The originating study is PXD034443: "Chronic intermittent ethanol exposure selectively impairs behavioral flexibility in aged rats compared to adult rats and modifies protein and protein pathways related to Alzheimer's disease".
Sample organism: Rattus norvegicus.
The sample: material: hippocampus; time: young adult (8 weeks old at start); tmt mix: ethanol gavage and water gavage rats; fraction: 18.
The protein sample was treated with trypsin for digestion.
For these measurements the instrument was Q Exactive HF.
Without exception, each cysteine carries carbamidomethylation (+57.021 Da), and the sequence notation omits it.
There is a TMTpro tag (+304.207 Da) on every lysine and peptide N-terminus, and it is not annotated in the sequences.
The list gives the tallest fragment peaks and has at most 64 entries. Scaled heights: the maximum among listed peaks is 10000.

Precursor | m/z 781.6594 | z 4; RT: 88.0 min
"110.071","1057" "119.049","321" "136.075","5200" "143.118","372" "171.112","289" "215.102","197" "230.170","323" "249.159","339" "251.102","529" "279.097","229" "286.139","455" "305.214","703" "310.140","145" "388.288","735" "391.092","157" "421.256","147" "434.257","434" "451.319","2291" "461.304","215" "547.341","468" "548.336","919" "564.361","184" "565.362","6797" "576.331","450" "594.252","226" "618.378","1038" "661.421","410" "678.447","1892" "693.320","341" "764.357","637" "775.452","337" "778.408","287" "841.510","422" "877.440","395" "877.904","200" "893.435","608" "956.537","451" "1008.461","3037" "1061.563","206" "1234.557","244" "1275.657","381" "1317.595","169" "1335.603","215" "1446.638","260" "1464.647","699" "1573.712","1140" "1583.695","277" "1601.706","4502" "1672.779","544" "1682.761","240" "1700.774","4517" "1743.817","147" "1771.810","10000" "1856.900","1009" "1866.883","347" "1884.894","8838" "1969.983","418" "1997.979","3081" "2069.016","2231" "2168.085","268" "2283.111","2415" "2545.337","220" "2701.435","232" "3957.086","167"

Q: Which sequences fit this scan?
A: ELACDDPETEHVALIAVDYLNK
Confidence: firm, 99%

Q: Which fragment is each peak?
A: 110.071 (H immonium) | 136.075 (Y immonium) | 143.118 (internal VA-28) | 171.112 (internal VA) | 215.102 (internal VD) | 251.102 (internal DY-28) | 279.097 (internal DY) | 286.139 (internal AVD) | 305.214 (tag ion) | 391.092 (internal CDD) | 421.256 (y4(2+)) | 434.257 (b1) | 451.319 (y1) | 547.341 (b2) | 548.336 (y2-17) | 565.362 (y2) | 594.252 (internal PETEH) | 618.378 (b3) | 661.421 (y3-17) | 678.447 (y3) | 693.320 (internal PETEHV) | 778.408 (b4) | 841.510 (y4) | 893.435 (b5) | 956.537 (y5) | 1008.461 (b6) | 1234.557 (b8) | 1317.595 (b9-18) | 1335.603 (b9) | 1446.638 (b10-18) | 1464.647 (b10) | 1573.712 (a11) | 1583.695 (b11-18) | 1601.706 (b11) | 1672.779 (a12) | 1682.761 (b12-18) | 1700.774 (b12) | 1743.817 (a13) | 1771.810 (b13) | 1856.900 (a14) | 1866.883 (b14-18) | 1884.894 (b14) | 1969.983 (a15) | 1997.979 (b15) | 2069.016 (b16) | 2168.085 (b17) | 2283.111 (b18)

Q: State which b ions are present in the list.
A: b1, b2, b3, b4, b5, b6, b8, b9, b10, b11, b12, b13, b14, b15, b16, b17 and b18.

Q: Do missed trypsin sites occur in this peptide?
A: No missed sites.